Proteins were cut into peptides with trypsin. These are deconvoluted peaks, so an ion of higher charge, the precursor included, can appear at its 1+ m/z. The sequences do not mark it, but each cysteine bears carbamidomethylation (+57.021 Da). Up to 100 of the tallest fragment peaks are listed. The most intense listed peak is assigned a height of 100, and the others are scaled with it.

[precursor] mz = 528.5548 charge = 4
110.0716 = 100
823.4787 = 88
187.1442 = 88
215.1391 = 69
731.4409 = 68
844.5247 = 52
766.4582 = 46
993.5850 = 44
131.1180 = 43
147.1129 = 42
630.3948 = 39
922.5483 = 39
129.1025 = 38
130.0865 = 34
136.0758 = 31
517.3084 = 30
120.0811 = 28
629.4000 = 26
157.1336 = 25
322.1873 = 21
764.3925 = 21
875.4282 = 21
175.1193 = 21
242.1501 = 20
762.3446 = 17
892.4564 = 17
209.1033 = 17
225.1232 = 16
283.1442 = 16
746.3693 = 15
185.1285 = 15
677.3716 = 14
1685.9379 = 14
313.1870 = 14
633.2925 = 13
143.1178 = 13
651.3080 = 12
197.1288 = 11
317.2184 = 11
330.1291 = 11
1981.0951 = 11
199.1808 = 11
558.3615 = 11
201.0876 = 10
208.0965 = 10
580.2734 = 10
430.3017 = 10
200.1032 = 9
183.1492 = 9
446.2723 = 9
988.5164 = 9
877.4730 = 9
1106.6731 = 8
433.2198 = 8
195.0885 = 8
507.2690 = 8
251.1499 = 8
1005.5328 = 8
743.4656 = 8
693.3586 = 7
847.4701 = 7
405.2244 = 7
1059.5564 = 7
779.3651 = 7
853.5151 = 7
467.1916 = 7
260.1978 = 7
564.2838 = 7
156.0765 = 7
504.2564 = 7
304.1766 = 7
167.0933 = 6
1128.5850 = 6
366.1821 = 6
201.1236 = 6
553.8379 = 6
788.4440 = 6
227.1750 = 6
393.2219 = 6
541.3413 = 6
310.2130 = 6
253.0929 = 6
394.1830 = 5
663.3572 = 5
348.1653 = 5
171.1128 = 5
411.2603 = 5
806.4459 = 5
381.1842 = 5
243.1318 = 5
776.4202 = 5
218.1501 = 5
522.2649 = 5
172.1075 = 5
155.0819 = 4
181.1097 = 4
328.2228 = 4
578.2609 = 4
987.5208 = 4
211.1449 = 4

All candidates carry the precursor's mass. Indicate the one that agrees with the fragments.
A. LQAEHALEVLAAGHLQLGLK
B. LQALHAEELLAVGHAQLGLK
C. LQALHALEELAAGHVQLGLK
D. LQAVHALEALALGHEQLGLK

Option B: LQALHAEELLAVGHAQLGLK. Per candidate, the matched b and y ions number 9 for A, 17 for B, 13 for C and 7 for D.

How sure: 99%
Identified fragments:
- 110.0716: Imm-H
- 129.1025: y1-H2O
- 130.0865: y1-NH3
- 147.1129: y1
- 225.1232: b2-NH3
- 242.1501: b2
- 260.1978: y2
- 313.1870: b3
- 317.2184: y3
- 322.1873: internal ALH
- 330.1291: internal AEE
- 393.2219: internal ALHA
- 394.1830: internal GHAQ
- 430.3017: y4
- 467.1916: internal HAEE
- 553.8379: y11^2+
- 558.3615: y5
- 629.4000: y6
- 766.4582: y7
- 806.4459: y8-NH3
- 823.4787: y8
- 875.4282: b8-NH3
- 892.4564: b8
- 922.5483: y9
- 987.5208: b9-H2O
- 988.5164: b9-NH3
- 993.5850: y10
- 1005.5328: b9
- 1106.6731: y11
- 1685.9379: y16
- 1981.0951: y19-NH3